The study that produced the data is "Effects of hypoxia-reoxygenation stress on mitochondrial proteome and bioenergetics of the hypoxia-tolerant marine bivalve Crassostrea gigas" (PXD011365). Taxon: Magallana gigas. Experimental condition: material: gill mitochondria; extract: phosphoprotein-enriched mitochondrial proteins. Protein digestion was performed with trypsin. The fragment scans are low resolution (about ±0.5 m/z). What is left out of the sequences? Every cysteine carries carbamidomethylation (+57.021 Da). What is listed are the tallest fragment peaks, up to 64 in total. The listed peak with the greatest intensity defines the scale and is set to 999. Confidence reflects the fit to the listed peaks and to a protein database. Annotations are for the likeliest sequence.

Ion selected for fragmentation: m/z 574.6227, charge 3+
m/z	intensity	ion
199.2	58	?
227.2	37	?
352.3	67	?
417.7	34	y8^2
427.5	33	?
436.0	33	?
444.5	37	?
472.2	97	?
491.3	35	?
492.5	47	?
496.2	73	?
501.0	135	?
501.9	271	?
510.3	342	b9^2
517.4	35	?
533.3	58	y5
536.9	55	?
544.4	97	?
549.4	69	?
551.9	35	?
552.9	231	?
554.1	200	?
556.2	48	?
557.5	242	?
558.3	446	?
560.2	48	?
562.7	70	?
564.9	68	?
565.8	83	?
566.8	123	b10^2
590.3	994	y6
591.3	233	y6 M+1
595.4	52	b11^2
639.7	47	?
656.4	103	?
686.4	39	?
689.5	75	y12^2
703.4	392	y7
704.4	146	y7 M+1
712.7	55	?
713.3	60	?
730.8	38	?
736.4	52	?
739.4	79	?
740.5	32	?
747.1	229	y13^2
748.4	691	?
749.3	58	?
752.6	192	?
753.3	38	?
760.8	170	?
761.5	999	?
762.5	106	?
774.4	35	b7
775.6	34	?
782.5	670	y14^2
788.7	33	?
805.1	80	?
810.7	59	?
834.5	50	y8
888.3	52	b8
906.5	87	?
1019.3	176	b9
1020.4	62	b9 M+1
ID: GTADDKWNMIGSLVSK, almost certain
Formula: C74H120N20O25S; Monoisotopic mass: 1720.8454 Da; Mass error: +0.5 ppm; Backbone bonds with an ion: 8 of 15; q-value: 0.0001